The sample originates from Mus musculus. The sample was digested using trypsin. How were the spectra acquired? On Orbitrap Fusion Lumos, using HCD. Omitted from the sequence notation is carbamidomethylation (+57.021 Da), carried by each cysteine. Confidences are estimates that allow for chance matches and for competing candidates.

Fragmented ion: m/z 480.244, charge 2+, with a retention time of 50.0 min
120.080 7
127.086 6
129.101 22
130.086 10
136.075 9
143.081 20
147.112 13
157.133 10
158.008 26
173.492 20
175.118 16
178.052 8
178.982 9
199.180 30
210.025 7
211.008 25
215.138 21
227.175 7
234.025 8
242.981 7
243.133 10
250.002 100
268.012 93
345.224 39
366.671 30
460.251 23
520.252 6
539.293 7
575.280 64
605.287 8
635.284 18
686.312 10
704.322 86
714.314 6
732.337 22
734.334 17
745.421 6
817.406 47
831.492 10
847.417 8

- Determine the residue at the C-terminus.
  Arginine (R).

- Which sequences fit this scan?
  AALEDDGLR
Posterior probability: 0.99

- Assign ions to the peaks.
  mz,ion
143.081,b2
175.118,y1
345.224,y3
460.251,y4
575.280,y5
686.312,y6-H2O
704.322,y6
817.406,y7

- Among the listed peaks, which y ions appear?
  y1, y3, y4, y5, y6 and y7.

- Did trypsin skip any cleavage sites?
  None were missed.

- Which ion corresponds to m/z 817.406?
  At m/z 817.406: y7, corresponding to the last 7 residues (LEDDGLR), charge 1+.

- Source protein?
  Isoform 4 of cAMP-dependent protein kinase catalytic subunit beta (Prkacb, P68181-4), residues 43 to 51.